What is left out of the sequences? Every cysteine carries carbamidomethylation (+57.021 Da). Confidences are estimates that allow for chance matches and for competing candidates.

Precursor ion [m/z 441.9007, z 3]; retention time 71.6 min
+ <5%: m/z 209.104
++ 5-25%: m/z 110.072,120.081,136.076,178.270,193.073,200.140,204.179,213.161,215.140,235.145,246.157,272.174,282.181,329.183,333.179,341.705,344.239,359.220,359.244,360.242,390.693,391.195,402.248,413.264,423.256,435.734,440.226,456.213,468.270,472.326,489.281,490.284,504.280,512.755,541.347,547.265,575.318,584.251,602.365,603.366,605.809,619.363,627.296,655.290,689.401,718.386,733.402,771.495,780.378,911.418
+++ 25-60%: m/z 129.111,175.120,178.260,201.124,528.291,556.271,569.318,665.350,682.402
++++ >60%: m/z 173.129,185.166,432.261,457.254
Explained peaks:
m/z 110.072: imm H
m/z 175.120: y1
m/z 185.166: a2
m/z 213.161: b2
m/z 282.181: b3-H2O
m/z 333.179: y6++
m/z 390.693: y7++
m/z 440.226: y4-NH3
m/z 456.213: y8++
m/z 457.254: y4
m/z 512.755: y9++
m/z 528.291: y5
m/z 547.265: y10-H2O++
m/z 556.271: y10++
m/z 605.809: y11++
m/z 665.350: y6
m/z 780.378: y7
m/z 911.418: y8
Top candidate: LVSLMDHAPGQR
Assignment confidence: 99%
Chemical formula: C56H94N18O17S; Matched intensity: 38%; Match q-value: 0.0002; Species: Rhizobium etli

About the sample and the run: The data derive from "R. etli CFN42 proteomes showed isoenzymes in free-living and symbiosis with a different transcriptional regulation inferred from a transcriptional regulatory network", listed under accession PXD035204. The sample was taken from Rhizobium etli CFN 42. Experimental condition: strain: CFN42; material: bacteroids from root nodules; setting: symbiosis with Phaseolus vulgaris; time: 18 days post-inoculation. Digestion enzyme: trypsin. The spectra come from LTQ, and fragmentation was by HCD.